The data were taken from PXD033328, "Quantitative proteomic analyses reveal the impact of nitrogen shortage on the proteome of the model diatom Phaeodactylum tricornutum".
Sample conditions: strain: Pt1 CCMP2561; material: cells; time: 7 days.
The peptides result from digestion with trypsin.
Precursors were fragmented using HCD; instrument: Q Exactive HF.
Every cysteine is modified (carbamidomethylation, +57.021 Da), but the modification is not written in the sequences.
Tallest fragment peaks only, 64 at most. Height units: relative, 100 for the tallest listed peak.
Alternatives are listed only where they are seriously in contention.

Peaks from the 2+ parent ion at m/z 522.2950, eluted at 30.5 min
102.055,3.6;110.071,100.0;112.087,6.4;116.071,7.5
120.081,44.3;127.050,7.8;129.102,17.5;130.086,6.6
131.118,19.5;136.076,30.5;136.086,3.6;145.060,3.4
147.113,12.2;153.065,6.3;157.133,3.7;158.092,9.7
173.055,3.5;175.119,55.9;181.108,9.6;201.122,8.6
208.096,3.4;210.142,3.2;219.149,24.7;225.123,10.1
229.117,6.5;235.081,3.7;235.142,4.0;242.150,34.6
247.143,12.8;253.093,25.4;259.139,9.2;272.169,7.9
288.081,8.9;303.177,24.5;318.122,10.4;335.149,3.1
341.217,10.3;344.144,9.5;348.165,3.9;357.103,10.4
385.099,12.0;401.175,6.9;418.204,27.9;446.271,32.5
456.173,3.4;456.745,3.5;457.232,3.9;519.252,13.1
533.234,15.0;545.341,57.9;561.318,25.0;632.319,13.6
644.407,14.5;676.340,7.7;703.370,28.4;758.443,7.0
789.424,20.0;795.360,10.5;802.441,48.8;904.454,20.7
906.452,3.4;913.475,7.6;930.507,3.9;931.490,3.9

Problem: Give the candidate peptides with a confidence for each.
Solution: IQVALTAGDR
P(correct): 99%
Close rivals: nothing close

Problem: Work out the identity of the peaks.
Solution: 175.119 y1 | 802.441 y8 | 242.150 b2 | 703.370 y7 | 418.204 y4 | 519.252 y5 | 341.217 b3 | 225.123 b2-NH3 | 158.092 y1-NH3 | 913.475 y9-NH3 | 401.175 y4-NH3 | 112.087 Imm-R-NH3 | 930.507 y9 | 456.745 y9-H2O(2+)
Probably co-isolated: HDLDLICR [z=2] - 253.093 b2 | 335.149 y2 | 561.318 y4 | 676.340 y5 | 789.424 y6 | 904.454 y7